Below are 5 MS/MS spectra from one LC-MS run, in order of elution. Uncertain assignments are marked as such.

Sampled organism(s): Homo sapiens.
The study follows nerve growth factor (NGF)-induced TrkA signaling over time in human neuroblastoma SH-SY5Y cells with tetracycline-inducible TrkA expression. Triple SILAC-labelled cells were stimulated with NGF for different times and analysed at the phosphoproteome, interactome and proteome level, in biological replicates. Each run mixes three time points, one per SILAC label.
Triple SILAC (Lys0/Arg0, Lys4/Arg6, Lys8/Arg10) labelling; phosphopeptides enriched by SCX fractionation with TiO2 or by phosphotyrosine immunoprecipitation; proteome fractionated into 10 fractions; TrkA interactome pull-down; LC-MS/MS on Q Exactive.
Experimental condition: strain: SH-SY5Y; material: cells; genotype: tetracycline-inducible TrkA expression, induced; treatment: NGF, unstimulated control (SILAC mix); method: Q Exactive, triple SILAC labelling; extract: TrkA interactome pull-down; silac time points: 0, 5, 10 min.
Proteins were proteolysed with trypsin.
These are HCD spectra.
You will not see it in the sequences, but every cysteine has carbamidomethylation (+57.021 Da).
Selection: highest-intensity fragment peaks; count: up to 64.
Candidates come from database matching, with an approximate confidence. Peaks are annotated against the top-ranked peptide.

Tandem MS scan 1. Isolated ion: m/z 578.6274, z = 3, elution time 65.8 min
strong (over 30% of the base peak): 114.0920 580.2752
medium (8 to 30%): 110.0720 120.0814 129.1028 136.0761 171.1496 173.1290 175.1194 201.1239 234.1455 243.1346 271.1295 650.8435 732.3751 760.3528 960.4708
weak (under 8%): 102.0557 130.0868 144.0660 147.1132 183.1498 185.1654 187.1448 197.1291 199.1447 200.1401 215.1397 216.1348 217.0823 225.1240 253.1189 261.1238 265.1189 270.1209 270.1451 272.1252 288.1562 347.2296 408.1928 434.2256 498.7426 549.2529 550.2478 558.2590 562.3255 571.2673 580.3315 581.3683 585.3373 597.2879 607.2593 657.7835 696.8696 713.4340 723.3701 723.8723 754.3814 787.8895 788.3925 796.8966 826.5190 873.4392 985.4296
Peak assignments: 147.11 y1 | 234.15 y2 | 347.23 y3 | 585.34 y5 | 713.43 y6 | 826.52 y7 | 650.84 y11++ | 732.38 y12++ | 796.90 y13++ | 271.13 b2 | 129.10 y1-H2O | 130.09 y1-NH3 | 216.13 y2-H2O | 723.37 y12-H2O++ | 787.89 y13-H2O++ | 253.12 b2-H2O | 114.09 a1 | 243.13 a2 | 102.06 imm. E | 110.07 imm. H | 136.08 imm. Y | 723.87 y12-H2O++ iso1 | 788.39 y13-H2O++ iso1
Interpretation: (ac)-VEYSEEELKTHISK
Assignment confidence: 99%
From protein: X-ray repair cross-complementing protein 6 (XRCC6, P12956)
Protein positions: 557-570
Taxon: Homo sapiens

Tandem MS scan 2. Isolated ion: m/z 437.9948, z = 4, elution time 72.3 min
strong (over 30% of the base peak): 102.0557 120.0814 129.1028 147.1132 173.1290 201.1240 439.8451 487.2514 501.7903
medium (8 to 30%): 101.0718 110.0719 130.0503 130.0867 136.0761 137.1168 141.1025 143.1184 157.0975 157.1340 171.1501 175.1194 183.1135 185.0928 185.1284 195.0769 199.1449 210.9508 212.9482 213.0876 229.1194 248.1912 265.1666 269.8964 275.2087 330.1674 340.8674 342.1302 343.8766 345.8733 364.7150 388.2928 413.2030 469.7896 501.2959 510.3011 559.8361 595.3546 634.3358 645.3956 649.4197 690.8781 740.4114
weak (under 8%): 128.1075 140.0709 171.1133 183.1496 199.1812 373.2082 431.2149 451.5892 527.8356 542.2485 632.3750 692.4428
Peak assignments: 147.11 y1 | 275.21 y2 | 388.29 y3 | 510.30 y8++ | 559.84 y9++ | 595.35 y10++ | 201.12 b2 | 330.17 b3 | 431.21 b4 | 129.10 y1-H2O | 130.09 y1-NH3 | 501.30 y8-H2O++ | 501.79 y8-NH3++ | 527.84 y9-CH4SO++ | 183.11 b2-H2O | 413.20 b4-H2O | 542.25 b5-H2O | 173.13 a2 | 101.07 imm. Q | 102.06 imm. E
Interpretation: TVETEAVQM(ox)LKDIKK
Assignment confidence: 99%
From protein: Serine/threonine-protein phosphatase 2A 56 kDa regulatory subunit delta isoform (PPP2R5D, Q14738)
Protein positions: 550-564
Taxon: Homo sapiens

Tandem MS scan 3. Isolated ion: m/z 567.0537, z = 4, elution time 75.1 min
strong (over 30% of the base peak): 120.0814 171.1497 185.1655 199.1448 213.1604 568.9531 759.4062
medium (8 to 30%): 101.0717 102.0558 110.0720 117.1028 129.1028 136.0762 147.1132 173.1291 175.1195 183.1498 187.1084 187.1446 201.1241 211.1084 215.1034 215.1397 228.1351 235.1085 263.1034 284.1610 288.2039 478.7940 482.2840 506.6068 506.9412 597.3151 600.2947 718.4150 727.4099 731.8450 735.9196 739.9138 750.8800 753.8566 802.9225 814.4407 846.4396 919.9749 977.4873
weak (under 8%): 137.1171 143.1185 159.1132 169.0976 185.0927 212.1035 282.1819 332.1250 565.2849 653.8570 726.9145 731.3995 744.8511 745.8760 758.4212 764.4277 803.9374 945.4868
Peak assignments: 175.12 y1 | 288.20 y2 | 482.28 y4 | 718.42 y6 | 597.32 y10++ | 653.86 y11++ | 759.41 y13++ | 506.61 y13+++ | 802.92 y14++ | 846.44 y15++ | 919.97 y16++ | 977.49 y17++ | 213.16 b2 | 727.41 y13-CH4SO++ | 814.44 y15-CH4SO++ | 945.49 y17-CH4SO++ | 185.17 a2 | 102.06 imm. E | 110.07 imm. H | 120.08 imm. F | 506.94 y13+++ iso1
Interpretation: VIVDFSSPNIAKEM(ox)HVGHLR
Assignment confidence: 99%
From protein: Arginine--tRNA ligase, cytoplasmic (RARS1, P54136)
Protein positions: 194-213
Taxon: Homo sapiens

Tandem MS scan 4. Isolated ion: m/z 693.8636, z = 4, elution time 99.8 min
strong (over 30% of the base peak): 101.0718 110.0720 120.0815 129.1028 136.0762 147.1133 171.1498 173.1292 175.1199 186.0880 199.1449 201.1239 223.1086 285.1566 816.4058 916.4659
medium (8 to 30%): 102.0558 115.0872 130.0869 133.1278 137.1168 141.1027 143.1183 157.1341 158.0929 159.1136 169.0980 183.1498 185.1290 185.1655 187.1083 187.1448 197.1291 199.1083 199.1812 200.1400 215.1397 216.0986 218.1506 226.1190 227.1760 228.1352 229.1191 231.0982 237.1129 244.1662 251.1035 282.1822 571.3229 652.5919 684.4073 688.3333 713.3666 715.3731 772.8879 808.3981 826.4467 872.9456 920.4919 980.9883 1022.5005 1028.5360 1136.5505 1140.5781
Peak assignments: 147.11 y1 | 218.15 y2 | 715.37 y13++ | 772.89 y14++ | 816.41 y15++ | 872.95 y16++ | 916.47 y17++ | 980.99 y18++ | 571.32 b5 | 684.41 b6 | 1028.54 b9 | 129.10 y1-H2O | 130.09 y1-NH3 | 200.14 y2-H2O | 201.12 y2-NH3 | 101.07 imm. Q | 102.06 imm. E
Interpretation: KQISNLQQ(deam)SISDAEQRGENALKDAK
Assignment confidence: 80%
Other contenders: KQISNLQ(deam)QSISDAEQRGENALKDAK, probability 5%
Too few site-determining ions to place the modification firmly.
From protein: Keratin, type II cytoskeletal 1 (KRT1, P04264)
Protein positions: 417-441
Taxon: Homo sapiens

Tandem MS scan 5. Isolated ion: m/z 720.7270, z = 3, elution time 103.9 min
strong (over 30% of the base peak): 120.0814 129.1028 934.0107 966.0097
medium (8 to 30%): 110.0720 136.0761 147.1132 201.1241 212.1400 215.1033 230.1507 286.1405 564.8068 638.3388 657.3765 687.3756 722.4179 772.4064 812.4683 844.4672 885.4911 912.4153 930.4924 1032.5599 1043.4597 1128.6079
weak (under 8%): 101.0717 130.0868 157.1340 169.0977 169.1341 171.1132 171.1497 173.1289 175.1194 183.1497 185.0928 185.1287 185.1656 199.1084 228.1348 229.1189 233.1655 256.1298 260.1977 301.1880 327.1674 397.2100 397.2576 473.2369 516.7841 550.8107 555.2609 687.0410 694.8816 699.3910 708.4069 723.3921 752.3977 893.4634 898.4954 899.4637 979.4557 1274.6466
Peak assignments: 147.11 y1 | 260.20 y2 | 397.26 y3 | 657.38 y5 | 772.41 y6 | 885.49 y7 | 1032.56 y8 | 516.78 y8++ | 844.47 y14++ | 930.49 y16++ | 966.01 y17++ | 687.04 y18+++ | 230.15 b2 | 301.19 b3 | 473.24 b5 | 1128.61 b11 | 564.81 b11++ | 638.34 b12++ | 694.88 b13++ | 752.40 b14++ | 129.10 y1-H2O | 130.09 y1-NH3 | 708.41 y6-CH4SO | 812.47 y14-CH4SO++ | 893.46 y15-NH3++ | 898.50 y16-CH4SO++ | 934.01 y17-CH4SO++ | 212.14 b2-H2O | 699.39 precursor-CH4SO+++ | 171.11 int(GI) | 201.12 int(DL-CO) | 229.12 int(DL) | 286.14 int(GDL) | 110.07 imm. H | 120.08 imm. F | 687.38 y18+++ iso1
Interpretation: TKAGDLRDTGIFLDLM(ox)HLK
Assignment confidence: 99%
From protein: X-ray repair cross-complementing protein 6 (XRCC6, P12956)
Protein positions: 188-206
Taxon: Homo sapiens